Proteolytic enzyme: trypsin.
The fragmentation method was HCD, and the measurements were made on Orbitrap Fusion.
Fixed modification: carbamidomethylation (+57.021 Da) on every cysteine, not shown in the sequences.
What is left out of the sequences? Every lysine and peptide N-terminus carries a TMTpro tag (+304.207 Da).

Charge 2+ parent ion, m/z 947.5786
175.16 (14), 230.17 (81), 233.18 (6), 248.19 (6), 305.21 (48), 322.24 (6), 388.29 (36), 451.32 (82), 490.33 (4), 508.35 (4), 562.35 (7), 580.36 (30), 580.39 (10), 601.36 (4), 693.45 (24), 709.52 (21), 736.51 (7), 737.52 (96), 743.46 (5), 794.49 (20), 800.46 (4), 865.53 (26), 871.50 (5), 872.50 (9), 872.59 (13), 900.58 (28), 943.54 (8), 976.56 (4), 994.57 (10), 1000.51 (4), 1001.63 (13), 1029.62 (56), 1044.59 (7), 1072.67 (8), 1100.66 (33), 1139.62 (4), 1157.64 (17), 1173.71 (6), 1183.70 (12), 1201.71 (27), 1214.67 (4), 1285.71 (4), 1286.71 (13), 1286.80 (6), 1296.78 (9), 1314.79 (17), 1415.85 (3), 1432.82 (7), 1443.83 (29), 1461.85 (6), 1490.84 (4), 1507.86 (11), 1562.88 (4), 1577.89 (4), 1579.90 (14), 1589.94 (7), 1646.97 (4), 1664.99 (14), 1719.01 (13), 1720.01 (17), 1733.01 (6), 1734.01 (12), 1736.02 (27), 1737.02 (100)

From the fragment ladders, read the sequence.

Given a precursor m/z of 947.5786 and a charge of 2+, the neutral mass equals 1893.143 Da.

y series, read from the C-terminus, beginning at water plus a proton (19.018):
y1 451.32: +432.30 = K(+304.21)
y2 580.36: +129.04 = E
y3 693.45: +113.09 = L/I
y4 794.49: +101.04 = T
y5 865.53: +71.04 = A
y6 994.57: +129.04 = E
y7 1157.64: +163.07 = Y
From the final y ion to the whole peptide (MH+): 736.51 = K(+304.21) with the terminal +304.21

b ladder (N-terminus first), start = proton (1.007):
b1 737.52: +736.51 = K(+304.21) with the terminal +304.21
b2 900.58: +163.06 = Y
b3 1029.62: +129.04 = E
b4 1100.66: +71.04 = A
b5 1201.71: +101.05 = T
b6 1314.79: +113.08 = L/I
b7 1443.83: +129.04 = E
Step from the last b ion to MH+ less water: 432.31 = K(+304.21)

Spectrum assigned to KYEATLEK (calc. 1893.139 Da). Note that the steps do not separate L from I.

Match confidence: 99%
Peak labels: tag ion at 305.21; y1 at 451.32; y2-18 at 562.35; y2 at 580.36; b5^2+ at 601.36; y3 at 693.45; a1 at 709.52; b1 at 737.52; y4 at 794.49; y5 at 865.53; a2 at 872.59; b2 at 900.58; y6-18 at 976.56; y6 at 994.57; a3 at 1001.63; b3 at 1029.62; a4 at 1072.67; b4 at 1100.66; y7-18 at 1139.62; y7 at 1157.64; a5 at 1173.71; b5-18 at 1183.70; b5 at 1201.71; a6 at 1286.80; b6-18 at 1296.78; b6 at 1314.79; b7 at 1443.83